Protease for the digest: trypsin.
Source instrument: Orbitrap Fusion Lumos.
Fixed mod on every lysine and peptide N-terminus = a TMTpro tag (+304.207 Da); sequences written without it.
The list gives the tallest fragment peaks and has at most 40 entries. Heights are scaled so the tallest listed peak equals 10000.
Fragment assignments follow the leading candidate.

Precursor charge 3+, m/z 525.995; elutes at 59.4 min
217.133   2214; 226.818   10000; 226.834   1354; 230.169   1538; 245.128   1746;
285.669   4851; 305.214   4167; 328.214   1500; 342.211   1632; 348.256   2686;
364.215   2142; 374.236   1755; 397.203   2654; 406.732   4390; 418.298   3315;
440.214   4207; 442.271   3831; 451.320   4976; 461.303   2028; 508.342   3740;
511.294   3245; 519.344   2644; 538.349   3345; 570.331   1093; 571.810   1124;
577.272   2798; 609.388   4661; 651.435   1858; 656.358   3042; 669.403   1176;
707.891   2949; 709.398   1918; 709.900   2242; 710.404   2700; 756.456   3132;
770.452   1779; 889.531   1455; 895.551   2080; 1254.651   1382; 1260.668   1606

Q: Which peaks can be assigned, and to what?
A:
451.32,y1
538.35,y2
651.44,y3
442.27,b1
570.33,b2
285.67,b2^2
342.21,b3^2
406.73,b4^2
305.21,cleaved tag

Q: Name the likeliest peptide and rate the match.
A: HQLEILSK, probability 99%

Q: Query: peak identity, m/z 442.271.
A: The m/z 442.271 peak is b1, meaning the first residue (H), charge 1+.